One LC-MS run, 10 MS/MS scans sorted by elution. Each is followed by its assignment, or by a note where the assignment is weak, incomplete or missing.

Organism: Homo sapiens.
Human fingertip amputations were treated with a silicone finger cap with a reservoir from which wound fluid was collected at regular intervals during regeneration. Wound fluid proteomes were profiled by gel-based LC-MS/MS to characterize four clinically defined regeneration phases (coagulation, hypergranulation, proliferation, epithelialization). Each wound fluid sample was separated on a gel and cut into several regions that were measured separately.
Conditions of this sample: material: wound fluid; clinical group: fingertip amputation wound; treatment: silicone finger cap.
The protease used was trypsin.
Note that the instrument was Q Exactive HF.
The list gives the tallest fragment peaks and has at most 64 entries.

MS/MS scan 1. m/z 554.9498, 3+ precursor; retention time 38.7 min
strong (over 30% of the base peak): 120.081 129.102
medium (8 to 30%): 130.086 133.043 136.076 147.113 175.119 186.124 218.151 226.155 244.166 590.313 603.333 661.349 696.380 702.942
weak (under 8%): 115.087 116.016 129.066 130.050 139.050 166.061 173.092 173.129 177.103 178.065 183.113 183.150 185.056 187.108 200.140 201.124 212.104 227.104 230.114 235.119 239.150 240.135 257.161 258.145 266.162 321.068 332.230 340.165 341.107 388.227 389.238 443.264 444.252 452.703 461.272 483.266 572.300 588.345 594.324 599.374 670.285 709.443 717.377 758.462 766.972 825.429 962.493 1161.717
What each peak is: 129.102 -> y1-H2O, 244.166 -> y2, 147.113 -> y1, 130.086 -> y1-NH3, 226.155 -> y2-H2O, 696.380 -> y11++, 603.333 -> y9++, 341.107 -> b3-H2O, 130.050 -> a1, 594.324 -> y9-H2O++
Plausible peptides: {"(ac)-DNSVHWERPQKPK": "40%"}

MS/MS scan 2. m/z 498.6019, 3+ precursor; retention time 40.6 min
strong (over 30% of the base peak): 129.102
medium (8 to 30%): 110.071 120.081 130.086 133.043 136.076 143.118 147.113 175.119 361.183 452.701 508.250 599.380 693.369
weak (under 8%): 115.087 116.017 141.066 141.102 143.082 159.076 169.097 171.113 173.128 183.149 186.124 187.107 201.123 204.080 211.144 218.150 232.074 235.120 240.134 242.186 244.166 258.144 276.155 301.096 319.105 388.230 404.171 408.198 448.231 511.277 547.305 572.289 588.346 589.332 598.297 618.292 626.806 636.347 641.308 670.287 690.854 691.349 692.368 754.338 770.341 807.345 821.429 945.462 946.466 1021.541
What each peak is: 508.250 -> y4, 120.081 -> imm F, 175.119 -> y1, 133.043 -> imm C(cam), 361.183 -> y3, 693.369 -> y5, 626.806 -> y10++, 1021.541 -> y8, 821.429 -> y6, 242.186 -> b2, 691.349 -> y11++ isotope, 618.292 -> y10-NH3++, 690.854 -> y11++, 511.277 -> y8++
Plausible peptides: {"LKC(cam)ASLQK(cam)FGER": "75%"}

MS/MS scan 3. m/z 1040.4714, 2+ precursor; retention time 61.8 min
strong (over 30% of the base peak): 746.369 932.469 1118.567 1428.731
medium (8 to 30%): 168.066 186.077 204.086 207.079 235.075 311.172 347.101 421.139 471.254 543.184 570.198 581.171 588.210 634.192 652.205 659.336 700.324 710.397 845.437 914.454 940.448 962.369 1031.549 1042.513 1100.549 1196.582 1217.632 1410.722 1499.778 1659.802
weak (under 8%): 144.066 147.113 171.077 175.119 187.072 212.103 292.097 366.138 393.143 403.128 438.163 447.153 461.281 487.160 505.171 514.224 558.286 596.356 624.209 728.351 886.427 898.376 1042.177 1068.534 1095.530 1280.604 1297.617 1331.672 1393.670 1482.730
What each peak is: 1428.731 -> y14, 1118.567 -> y11, 932.469 -> y9, 746.369 -> y7, 235.075 -> b2, 652.205 -> b6, 421.139 -> b4, 588.210 -> b6-CH4SO, 1410.722 -> y14-H2O, 634.192 -> b6-H2O, 1499.778 -> y15, 581.171 -> b5, 659.336 -> y6, 962.369 -> b9, 207.079 -> a2, 347.101 -> GEC(cam) internal, 914.454 -> y9-H2O, 1100.549 -> y11-H2O, 471.254 -> y4, 1659.802 -> y16, 1217.632 -> y12, 845.437 -> y8, 311.172 -> PNV internal, 292.097 -> b3, 728.351 -> y7-H2O, 1331.672 -> y13, 403.128 -> b4-H2O, 558.286 -> y5, 1482.730 -> y15-NH3, 212.103 -> PN internal, 898.376 -> b9-CH4SO, 624.209 -> a6, 171.077 -> b2-CH4SO, 393.143 -> a4, 187.072 -> GE internal
Plausible peptides: {"M(ox)SGEC(cam)APNVSVSVSTSHTTI": "99%"}

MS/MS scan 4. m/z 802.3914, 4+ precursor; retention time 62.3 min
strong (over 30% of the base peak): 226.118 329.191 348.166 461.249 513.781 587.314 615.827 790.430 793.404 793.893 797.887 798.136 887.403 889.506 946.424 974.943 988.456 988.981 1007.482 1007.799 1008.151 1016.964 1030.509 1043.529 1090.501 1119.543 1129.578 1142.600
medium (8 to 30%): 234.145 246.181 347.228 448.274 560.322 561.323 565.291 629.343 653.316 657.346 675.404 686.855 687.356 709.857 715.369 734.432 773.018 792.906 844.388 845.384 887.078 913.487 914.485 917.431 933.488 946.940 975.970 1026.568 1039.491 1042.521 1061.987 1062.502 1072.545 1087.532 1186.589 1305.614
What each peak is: 889.506 -> y8, 790.430 -> y7, 1030.509 -> b8, 587.314 -> y10++, 1129.578 -> b9, 1007.799 -> y24+++, 887.403 -> b21+++, 798.136 -> prec-NH3++++, 946.424 -> y16++, 797.887 -> prec-H2O++++, 513.781 -> y9++, 246.181 -> y2, 448.274 -> y4, 565.291 -> b9++, 347.228 -> y3, 675.404 -> y6, 657.346 -> b5, 1026.568 -> y9, 1039.491 -> y17++
Plausible peptides: {"GKWERPFEVK(cm)DTEEEDFHVDQVTTVK": "40%"}

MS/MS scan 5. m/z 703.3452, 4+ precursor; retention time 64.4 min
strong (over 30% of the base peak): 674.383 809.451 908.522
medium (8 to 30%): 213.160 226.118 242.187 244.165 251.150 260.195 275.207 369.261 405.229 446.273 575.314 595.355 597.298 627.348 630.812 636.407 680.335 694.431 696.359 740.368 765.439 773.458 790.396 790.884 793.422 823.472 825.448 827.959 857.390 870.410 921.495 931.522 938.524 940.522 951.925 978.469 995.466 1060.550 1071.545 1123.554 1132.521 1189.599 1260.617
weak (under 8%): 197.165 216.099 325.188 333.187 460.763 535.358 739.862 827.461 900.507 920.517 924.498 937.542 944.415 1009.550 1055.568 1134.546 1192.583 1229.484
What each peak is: no ion series assigned
Plausible peptides: no peptide assigned

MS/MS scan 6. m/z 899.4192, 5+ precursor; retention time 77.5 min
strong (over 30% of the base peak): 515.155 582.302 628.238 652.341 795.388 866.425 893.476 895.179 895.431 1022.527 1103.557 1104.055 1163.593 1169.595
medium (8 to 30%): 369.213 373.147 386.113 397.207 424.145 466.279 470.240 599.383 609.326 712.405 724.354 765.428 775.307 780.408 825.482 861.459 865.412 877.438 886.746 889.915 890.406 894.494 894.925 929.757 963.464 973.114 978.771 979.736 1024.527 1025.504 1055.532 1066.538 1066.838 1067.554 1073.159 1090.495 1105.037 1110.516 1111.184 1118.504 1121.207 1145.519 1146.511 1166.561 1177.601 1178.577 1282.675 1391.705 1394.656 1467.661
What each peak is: 1163.593 -> y11, 866.425 -> y8, 795.388 -> y7, 582.302 -> y11++, 724.354 -> y6, 1066.538 -> y10, 978.771 -> b24+++, 609.326 -> y5, 1391.705 -> y13, 397.207 -> PADL internal, 369.213 -> PSLA internal, 1467.661 -> b24++, 780.408 -> y15++
Plausible peptides: {"LKEC(triox)C(cam)EKPLLEKSHC(cam)IAEVENDEMPADLPSLAADFVESK": "30%"}

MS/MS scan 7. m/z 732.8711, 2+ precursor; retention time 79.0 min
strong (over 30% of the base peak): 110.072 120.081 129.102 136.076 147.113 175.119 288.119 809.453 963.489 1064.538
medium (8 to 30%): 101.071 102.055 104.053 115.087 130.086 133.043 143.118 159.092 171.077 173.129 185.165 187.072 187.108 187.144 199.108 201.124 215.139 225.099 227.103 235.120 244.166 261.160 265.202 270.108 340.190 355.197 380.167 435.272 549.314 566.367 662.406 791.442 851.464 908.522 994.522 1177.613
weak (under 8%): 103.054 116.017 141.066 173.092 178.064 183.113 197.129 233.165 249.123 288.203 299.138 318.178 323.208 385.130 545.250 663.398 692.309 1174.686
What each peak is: 120.081 -> imm F, 1064.538 -> y8, 963.489 -> y7, 175.119 -> y1, 288.119 -> b3, 270.108 -> b3-H2O, 549.314 -> y4, 791.442 -> y6, 1177.613 -> y9, 187.072 -> b2, 102.055 -> imm E, 435.272 -> y3, 288.203 -> y2
Plausible peptides: {"ADTLTD(cam)EINFLR": "75%"}

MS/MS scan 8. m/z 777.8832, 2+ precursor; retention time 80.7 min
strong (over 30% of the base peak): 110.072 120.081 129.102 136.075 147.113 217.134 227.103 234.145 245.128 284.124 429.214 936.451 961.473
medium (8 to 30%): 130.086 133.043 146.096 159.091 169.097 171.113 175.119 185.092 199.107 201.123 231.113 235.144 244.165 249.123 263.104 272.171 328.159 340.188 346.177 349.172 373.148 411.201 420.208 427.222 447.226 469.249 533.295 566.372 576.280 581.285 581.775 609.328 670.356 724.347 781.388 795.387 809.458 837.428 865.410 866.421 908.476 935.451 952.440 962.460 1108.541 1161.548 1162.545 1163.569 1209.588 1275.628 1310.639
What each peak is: 120.081 -> imm F, 217.134 -> a2, 245.128 -> b2, 129.102 -> y1-H2O, 234.145 -> y2, 136.075 -> imm Y, 429.214 -> b4-H2O, 961.473 -> y8, 110.072 -> imm H, 147.113 -> y1, 1310.639 -> y11, 1108.541 -> y9, 130.086 -> y1-NH3, 670.356 -> y6, 346.177 -> b3, 146.096 -> a1, 1209.588 -> y10, 576.280 -> b5-H2O, 420.208 -> y4, 533.295 -> y5, 231.113 -> TF-H2O internal, 349.172 -> y3, 447.226 -> b4, 781.388 -> y7-NH3, 249.123 -> TF internal
Plausible peptides: {"(+26)-FATTFYQHLADSK": "90%"}

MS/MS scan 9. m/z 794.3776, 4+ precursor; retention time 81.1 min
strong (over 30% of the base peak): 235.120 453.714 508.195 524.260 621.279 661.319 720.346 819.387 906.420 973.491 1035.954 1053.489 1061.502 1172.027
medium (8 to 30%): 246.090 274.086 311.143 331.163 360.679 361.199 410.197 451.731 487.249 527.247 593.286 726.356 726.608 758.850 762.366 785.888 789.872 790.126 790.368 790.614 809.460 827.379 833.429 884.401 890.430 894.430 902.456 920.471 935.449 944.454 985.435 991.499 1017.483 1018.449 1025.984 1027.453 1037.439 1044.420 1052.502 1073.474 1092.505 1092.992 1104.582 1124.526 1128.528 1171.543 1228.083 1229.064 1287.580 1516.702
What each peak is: 906.420 -> y7, 819.387 -> y6, 1053.489 -> y8, 720.346 -> b6, 1035.954 -> y18++, 661.319 -> y4, 508.195 -> b4, 524.260 -> y3, 621.279 -> b5, 235.120 -> PH internal, 973.491 -> b9-H2O, 1061.502 -> b20++, 453.714 -> y7++, 1171.543 -> y21++, 1124.526 -> y9, 985.435 -> y17++, 935.449 -> y25+++, 451.731 -> b8-H2O++, 331.163 -> y4++, 833.429 -> b7, 790.126 -> prec-NH3++++, 487.249 -> b9-H2O++, 944.454 -> b18++, 991.499 -> b9, 1228.083 -> y22++, 758.850 -> y13++, 527.247 -> y8++, 827.379 -> y14++, 361.199 -> y2, 762.366 -> y5, 1017.483 -> b19-NH3++, 1092.505 -> y19++, 884.401 -> y15++, 1027.453 -> y18-NH3++, 274.086 -> b2, 1516.702 -> y13, 789.872 -> prec-H2O++++, 902.456 -> b8-H2O, 1104.582 -> b10, 360.679 -> b6++, 1052.502 -> b20-H2O++, 246.090 -> a2, 1025.984 -> b19++, 920.471 -> b8, 593.286 -> a5, 410.197 -> y6++, 1287.580 -> y10, 311.143 -> b5++
Plausible peptides: {"(+26)-C(cam)SPHLVLSALTSDNHGATYAFSGTHYWR": "85%"}

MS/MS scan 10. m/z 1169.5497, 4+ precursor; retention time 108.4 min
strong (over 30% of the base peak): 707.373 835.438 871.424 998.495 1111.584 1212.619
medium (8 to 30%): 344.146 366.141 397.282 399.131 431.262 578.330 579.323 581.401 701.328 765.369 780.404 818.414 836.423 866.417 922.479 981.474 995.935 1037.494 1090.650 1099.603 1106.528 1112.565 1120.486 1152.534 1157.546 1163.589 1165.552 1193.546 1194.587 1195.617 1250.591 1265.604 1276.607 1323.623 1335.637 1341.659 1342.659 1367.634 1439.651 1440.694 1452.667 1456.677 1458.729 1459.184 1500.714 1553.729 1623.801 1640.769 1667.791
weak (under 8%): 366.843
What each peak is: 998.495 -> y8, 1212.619 -> y10, 835.438 -> y7, 1111.584 -> y9, 707.373 -> y6, 1553.729 -> y13-NH3, 431.262 -> y4, 1265.604 -> b11, 578.330 -> y5, 1459.184 -> b26++, 344.146 -> b3, 818.414 -> y7-NH3, 1456.677 -> y12, 1342.659 -> y11 isotope, 981.474 -> y8-NH3, 1341.659 -> y11, 1335.637 -> b24-NH3++, 1193.546 -> b21++, 1439.651 -> y12-NH3, 1195.617 -> y10-NH3, 1152.534 -> b10
Plausible peptides: {"DLDPSLC(cam)THLIYAFAGMTNHQLSTTEWNDETLYQEFNGLK selected as M+2": "85%"}